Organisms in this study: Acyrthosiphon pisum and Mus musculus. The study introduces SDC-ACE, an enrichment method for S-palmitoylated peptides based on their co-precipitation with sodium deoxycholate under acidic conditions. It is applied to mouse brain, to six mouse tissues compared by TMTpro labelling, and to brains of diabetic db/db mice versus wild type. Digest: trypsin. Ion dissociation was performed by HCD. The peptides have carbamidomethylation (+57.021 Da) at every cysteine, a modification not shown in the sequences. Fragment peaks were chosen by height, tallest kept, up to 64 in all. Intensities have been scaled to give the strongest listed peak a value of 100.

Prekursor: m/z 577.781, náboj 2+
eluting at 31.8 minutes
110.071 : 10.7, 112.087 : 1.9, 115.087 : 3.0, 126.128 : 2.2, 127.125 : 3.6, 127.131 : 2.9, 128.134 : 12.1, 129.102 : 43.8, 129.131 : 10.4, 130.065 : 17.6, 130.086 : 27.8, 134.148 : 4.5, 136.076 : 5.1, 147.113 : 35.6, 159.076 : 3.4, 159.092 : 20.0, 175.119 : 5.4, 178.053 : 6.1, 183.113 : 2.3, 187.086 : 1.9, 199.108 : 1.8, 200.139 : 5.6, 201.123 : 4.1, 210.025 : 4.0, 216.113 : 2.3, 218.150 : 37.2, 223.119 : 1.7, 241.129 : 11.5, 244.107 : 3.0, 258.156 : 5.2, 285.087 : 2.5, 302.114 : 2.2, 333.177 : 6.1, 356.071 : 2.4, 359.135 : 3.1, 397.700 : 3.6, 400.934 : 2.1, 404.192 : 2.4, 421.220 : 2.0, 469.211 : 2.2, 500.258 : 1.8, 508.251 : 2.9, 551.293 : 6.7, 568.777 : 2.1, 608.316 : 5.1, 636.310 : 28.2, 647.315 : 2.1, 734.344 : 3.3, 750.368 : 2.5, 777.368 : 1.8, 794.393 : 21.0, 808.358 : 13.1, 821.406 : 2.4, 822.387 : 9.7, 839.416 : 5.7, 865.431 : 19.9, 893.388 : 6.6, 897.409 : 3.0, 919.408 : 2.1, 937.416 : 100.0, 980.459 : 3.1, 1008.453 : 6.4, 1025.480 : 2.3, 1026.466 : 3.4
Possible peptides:
- TRYSAGWDAK: firm, 99%
Calculated mass: 1153.5516 Da | Cleavages seen: 7 of 9 | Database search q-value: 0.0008 | Order taken from the database: T1-R2, A5-G6
Annotation:
- 147.113: y1
- 218.150: y2
- 333.177: y3
- 647.315: y6
- 734.344: y7
- 897.409: y8
- 258.156: b2
- 421.220: b3
- 508.251: b4
- 636.310: b6
- 822.387: b7
- 937.416: b8
- 469.211: b8^2
- 1008.453: b9
- 129.102: y1-18
- 130.086: y1-17
- 200.139: y2-18
- 201.123: y2-17
- 241.129: b2-17
- 404.192: b3-17
- 919.408: b8-18
- 608.316: a6
- 794.393: a7
- 980.459: a9
- 568.777: p-18^2
- 159.076: internal SA
- 216.113: internal GW-28
- 244.107: internal GW
- 302.114: internal WD
- 359.135: internal GWD
- 112.087: R-17 immonium
- 136.076: Y immonium
- 159.092: W immonium